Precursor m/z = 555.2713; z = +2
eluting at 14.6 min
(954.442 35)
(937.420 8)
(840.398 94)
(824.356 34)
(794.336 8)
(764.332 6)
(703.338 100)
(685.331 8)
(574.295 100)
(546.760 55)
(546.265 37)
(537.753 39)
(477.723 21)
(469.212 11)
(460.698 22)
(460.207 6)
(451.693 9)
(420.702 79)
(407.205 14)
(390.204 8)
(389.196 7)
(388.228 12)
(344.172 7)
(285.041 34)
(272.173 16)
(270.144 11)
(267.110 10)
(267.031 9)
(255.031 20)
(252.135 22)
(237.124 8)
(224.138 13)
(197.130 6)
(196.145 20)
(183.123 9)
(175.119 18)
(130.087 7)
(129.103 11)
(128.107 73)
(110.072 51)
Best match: [+42.0106]-INHEGEVNR (almost certain, 99%)
Elemental formula: C45H72N16O17
Bond coverage: 6 of 8
Matched peaks:
y5	574.295
y6	703.338
y7	840.398
y7(2+)	420.702
a1	128.107
parent-17(2+)	546.760
immonium H	110.072
parent-18(2+)	546.265
y8	954.442
b2-18	252.135
y8(2+)	477.723
y1	175.119
b3	407.205
y3	388.228
y8-17(2+)	469.212
b2	270.144
int HE	267.110
y6-18	685.331
y8-17	937.420
b3-18	389.196

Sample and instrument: Sample from Homo sapiens. Peptides were produced with trypsin as the protease. Acquired with HCD fragmentation.